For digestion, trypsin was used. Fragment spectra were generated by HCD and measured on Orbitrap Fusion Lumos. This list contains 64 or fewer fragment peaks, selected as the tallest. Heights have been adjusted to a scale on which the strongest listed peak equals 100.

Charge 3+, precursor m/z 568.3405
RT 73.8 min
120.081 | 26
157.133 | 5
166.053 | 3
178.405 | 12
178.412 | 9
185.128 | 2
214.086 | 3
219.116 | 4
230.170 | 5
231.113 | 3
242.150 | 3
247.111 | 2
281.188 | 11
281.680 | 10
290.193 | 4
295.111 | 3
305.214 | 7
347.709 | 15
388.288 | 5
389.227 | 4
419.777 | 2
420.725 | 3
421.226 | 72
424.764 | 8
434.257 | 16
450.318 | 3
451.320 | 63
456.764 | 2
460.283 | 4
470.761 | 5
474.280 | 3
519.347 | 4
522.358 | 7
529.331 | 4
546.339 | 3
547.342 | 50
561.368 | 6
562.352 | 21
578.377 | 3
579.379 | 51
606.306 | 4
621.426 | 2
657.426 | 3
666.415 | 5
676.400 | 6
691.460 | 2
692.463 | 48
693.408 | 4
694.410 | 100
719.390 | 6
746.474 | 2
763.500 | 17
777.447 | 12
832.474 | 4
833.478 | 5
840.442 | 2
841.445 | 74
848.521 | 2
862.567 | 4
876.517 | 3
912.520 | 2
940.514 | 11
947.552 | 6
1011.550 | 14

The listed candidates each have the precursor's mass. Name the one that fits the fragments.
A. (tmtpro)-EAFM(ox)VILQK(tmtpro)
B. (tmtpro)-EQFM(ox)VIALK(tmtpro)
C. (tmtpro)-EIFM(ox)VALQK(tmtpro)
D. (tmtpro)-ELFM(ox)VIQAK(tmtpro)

Answer: C
Matched b and y ion counts: 6 for A, 2 for B, 12 for C and 9 for D.

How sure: 0.99
Assigned peaks:
mz,ion
120.081,immonium F
157.133,internal AL-CO
185.128,internal AL
219.116,internal M(ox)V-CO
242.150,internal LQ
247.111,internal M(ox)V
281.680,y2-NH3++
290.193,y2++
295.111,internal FM(ox)
305.214,whole tag
434.257,b1
451.320,y1
519.347,a2
529.331,b2-H2O
547.342,b2
561.368,y2-H2O
562.352,y2-NH3
579.379,y2
666.415,a3
676.400,b3-H2O
692.463,y3
694.410,b3
746.474,y4-NH3
763.500,y4
777.447,b4-CH4SO
841.445,b4
862.567,y5
876.517,b5-CH4SO
912.520,a5
940.514,b5
947.552,b6-CH4SO
1011.550,b6